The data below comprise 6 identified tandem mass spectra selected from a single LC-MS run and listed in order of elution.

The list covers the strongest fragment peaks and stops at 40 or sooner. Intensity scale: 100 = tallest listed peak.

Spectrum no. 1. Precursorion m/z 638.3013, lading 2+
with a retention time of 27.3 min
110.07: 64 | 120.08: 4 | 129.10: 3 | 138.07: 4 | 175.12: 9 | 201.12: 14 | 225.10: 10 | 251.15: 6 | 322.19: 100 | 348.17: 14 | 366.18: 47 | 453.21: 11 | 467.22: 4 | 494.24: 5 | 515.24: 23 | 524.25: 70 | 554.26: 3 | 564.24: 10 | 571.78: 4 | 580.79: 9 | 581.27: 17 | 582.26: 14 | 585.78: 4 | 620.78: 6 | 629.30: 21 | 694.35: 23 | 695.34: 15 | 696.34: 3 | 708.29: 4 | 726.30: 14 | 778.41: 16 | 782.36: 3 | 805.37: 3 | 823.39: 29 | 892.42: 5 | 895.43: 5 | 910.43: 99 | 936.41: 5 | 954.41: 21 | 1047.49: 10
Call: DLHSELSGDFR - very high, 99%
Bonds covered: 9 of 10
Neutral mass: 1274.588 Da
Labelled peaks:
imm. H 110.07
imm. F 120.08
y1 175.12
a2 201.12
int HS 225.10
int LH 251.15
y2 322.19
b3 366.18
b4 453.21
int LHSE 467.22
y4 494.24
y9-H2O^2 515.24
y9^2 524.25
a5 554.26
b5-H2O 564.24
y10-H2O^2 571.78
y10^2 580.79
y5 581.27
b5 582.26
p-H2O^2 629.30
y6 694.35
b6 695.34
y7 823.39
y8-H2O 892.42
y8 910.43
b9-H2O 936.41
b9 954.41
y9 1047.49

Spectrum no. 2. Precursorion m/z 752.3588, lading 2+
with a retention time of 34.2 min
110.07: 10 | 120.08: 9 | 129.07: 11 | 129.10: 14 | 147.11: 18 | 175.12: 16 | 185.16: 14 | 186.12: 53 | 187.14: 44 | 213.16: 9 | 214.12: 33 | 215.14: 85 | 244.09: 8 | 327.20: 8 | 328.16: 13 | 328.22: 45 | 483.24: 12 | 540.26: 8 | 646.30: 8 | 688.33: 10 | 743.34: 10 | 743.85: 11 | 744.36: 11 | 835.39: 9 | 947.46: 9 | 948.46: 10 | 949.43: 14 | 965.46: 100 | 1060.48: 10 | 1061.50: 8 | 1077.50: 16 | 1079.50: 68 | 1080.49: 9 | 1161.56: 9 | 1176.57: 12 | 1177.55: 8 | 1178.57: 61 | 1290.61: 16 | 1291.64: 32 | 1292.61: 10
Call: NVNVQNFHMSWK - very high, 99%
Bonds covered: 7 of 11
Neutral mass: 1502.703 Da
Labelled peaks:
imm. H 110.07
imm. F 120.08
y1-H2O 129.10
y1 147.11
a2 186.12
b2 214.12
b3 328.16
y5 688.33
p-NH3^2 743.85
y6 835.39
y7 949.43
y8-NH3 1060.48
y8 1077.50
y9 1176.57
y10 1290.61

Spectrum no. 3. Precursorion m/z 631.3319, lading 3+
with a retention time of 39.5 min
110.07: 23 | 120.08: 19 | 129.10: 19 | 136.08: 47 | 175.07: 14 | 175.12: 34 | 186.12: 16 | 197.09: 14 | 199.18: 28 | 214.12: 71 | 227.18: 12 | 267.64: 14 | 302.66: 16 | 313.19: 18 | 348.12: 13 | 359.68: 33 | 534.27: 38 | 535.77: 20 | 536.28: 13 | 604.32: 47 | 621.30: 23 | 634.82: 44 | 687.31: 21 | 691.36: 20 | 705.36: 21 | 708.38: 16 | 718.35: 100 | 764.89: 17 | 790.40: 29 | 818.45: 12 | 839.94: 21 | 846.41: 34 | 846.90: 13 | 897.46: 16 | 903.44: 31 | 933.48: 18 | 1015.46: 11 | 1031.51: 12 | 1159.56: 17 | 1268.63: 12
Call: VNVLGHLQQGGAPSPFDR - very high, 99%
Bonds covered: 11 of 17
Neutral mass: 1890.974 Da
Labelled peaks:
imm. H 110.07
imm. F 120.08
y1 175.12
a2 186.12
b2-NH3 197.09
b2 214.12
y4^2 267.64
b3 313.19
y6^2 359.68
y4 534.27
y5 621.30
y13^2 705.36
y6 718.35
y15^2 790.40
y16^2 839.94
y8 846.41
y9 903.44
y10 1031.51
y11 1159.56

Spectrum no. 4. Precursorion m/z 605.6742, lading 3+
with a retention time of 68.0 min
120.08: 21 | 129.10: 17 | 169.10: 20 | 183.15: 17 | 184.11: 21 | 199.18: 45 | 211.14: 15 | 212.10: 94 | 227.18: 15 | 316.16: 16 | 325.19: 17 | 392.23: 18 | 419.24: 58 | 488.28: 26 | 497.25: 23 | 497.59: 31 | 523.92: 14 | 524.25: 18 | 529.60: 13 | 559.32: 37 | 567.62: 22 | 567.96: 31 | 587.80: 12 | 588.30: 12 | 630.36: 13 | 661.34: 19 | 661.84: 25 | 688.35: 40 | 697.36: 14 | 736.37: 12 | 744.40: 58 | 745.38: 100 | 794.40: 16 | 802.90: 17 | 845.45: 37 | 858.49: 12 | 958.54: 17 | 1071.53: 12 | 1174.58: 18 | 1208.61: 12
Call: LIGVETMILTNAAGGLNK - high, 90%
Bonds covered: 7 of 17
Neutral mass: 1814.001 Da
Labelled peaks:
y1-H2O 129.10
a2 199.18
b2 227.18
y5 488.28
y6 559.32
y7 630.36
b7 744.40
y9 845.45
y10 958.54

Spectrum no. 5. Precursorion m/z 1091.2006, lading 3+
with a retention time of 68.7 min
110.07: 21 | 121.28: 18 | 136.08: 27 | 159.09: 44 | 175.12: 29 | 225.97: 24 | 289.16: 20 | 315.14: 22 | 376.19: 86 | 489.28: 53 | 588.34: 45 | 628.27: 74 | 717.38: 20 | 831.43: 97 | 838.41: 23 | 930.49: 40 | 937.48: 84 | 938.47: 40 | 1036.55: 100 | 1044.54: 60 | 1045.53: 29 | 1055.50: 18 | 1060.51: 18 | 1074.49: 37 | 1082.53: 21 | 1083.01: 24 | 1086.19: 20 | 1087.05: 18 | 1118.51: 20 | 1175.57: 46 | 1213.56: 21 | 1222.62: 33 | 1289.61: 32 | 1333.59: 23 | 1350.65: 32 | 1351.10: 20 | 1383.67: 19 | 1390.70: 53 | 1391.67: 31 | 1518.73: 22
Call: LDDHFPLVVWQTGSGTQTNMNVNEVISNR - very high, 99%
Bonds covered: 18 of 28
Protein's organism: Scophthalmus maximus
Neutral mass: 3270.580 Da
Labelled peaks:
imm. H 110.07
imm. W 159.09
y1 175.12
y2 289.16
int WQ 315.14
y3 376.19
y4 489.28
y5 588.34
b5 628.27
y6 717.38
y7 831.43
b7 838.41
y8 930.49
b8 937.48
b9 1036.55
y9 1044.54
y20^2 1118.51
y10 1175.57
b10 1222.62
y11 1289.61
b24-H2O^2 1333.59
b25-NH3^2 1383.67
y12 1390.70
y13 1518.73

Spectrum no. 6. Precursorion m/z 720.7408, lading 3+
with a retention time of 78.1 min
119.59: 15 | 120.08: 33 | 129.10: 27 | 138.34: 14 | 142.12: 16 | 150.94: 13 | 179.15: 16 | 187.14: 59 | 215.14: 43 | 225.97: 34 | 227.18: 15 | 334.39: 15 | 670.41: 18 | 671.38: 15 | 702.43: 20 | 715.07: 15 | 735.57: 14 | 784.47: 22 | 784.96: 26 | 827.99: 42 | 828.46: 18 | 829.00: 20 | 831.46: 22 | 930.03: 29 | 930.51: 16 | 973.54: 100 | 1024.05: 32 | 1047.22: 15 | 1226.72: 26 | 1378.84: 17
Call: LTSGFSLDLGPLKEPLGFIR - high, 90%
Bonds covered: 9 of 19
Neutral mass: 2159.201 Da
Labelled peaks:
imm. F 120.08
a2 187.14
b2 215.14
y12^2 670.41
y6 702.43
p-NH3^3 715.07
y14^2 784.47
y15^2 827.99
y7 831.46
y17^2 930.03
y18^2 973.54
y19^2 1024.05
y11 1226.72

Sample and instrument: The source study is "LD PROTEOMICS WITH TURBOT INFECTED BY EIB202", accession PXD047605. organism=Scophthalmus maximus. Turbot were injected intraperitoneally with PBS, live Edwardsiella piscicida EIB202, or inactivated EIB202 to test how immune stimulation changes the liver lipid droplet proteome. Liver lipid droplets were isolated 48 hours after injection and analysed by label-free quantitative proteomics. Sample details: material: liver lipid droplets; time: 48 hours post-injection; treatment: PBS injection (control). Protease: trypsin. Which instrument and fragmentation? Q Exactive HF and HCD.